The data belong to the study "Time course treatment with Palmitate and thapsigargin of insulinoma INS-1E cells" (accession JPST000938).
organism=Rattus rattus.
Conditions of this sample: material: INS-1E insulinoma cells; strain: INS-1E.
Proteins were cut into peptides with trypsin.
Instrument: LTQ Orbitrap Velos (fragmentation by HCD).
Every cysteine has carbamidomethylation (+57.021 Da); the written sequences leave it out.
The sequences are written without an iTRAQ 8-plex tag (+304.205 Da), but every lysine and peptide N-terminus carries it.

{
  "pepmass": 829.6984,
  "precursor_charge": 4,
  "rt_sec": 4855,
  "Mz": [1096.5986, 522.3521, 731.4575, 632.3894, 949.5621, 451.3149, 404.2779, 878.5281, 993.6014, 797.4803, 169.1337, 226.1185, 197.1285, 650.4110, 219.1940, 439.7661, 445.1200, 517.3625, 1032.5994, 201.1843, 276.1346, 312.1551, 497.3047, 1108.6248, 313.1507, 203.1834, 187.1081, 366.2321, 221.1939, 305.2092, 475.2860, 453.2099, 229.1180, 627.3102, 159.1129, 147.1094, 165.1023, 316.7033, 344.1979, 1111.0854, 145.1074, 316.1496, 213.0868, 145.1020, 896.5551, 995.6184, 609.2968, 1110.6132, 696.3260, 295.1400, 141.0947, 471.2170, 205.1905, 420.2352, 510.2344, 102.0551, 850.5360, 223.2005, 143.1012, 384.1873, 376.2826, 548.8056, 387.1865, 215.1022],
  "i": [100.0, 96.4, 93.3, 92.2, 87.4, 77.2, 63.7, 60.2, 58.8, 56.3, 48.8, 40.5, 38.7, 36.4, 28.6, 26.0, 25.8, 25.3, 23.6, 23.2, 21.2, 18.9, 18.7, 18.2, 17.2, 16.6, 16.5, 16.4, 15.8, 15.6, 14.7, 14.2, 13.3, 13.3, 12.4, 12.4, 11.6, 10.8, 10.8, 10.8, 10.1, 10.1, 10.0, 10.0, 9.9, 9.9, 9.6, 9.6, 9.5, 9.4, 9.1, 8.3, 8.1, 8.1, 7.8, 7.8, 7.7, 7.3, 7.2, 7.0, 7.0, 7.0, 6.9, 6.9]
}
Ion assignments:
* 451.3149 = y1
* 522.3521 = y2
* 650.4110 = y3
* 797.4803 = y4
* 896.5551 = y5
* 993.6014 = y6
* 497.3047 = y6++
* 1108.6248 = y7
* 404.2779 = b1
* 517.3625 = b2
* 632.3894 = b3
* 731.4575 = b4
* 878.5281 = b5
* 949.5621 = b6
* 1096.5986 = b7
* 1032.5994 = b7-CH4SO
* 376.2826 = a1
* 850.5360 = a5
* 159.1129 = VS-CO internal
* 169.1337 = PV-CO internal
* 187.1081 = VS internal
* 197.1285 = PV internal
* 213.0868 = DP internal
* 215.1022 = DV internal
* 226.1185 = PQ internal
* 229.1180 = ID internal
* 276.1346 = FQ internal
* 295.1400 = PQS-H2O internal
* 312.1551 = VDP internal
* 313.1507 = PQS internal
* 316.1496 = SVE internal
* 344.1979 = PVF internal
* 387.1865 = SVEA internal
* 471.2170 = PQSGT internal
* 102.0551 = imm E
* 305.2092 = tag ion
Interpretation: VIDVFAM[+15.9949]PQSGTGVSVEAVDPVFQAK, probability 99%
Mods: oxidation on M7; Matched intensity: 78%; Bonds covered: 14 of 25; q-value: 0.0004; Observed mass: 3314.764 Da